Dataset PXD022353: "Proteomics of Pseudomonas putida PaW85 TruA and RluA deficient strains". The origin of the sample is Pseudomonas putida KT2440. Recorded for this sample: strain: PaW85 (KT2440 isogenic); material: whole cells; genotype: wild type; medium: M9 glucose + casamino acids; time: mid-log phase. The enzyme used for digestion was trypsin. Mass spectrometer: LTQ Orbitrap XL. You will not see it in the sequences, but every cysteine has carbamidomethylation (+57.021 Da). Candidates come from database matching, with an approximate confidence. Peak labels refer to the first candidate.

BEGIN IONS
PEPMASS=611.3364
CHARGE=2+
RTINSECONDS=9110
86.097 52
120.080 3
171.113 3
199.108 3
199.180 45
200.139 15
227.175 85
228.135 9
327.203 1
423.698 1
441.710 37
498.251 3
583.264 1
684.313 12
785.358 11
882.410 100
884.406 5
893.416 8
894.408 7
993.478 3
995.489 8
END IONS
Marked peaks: 583.264 (y4), 684.313 (y5 +T), 785.358 (y6 +T), 882.410 (y7 +P), 441.710 (y7++), 995.489 (y8 +I), 498.251 (y8++), 227.175 (b2 +LL), 199.180 (a2), 171.113 (internal PT-CO), 199.108 (internal PT), 86.097 (L/I immonium)
Call: LLIPTTYMNR
Certainty: high, 99%
Close rivals: n/a
Formula: C55H92N14O15S
Theoretical neutral mass: 1220.6587 Da
Intensity explained: 88%
Bond coverage: 5 of 9
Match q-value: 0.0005
Protein's organism: Pseudomonas putida
Residues whose order the peaks leave open: Y7-R10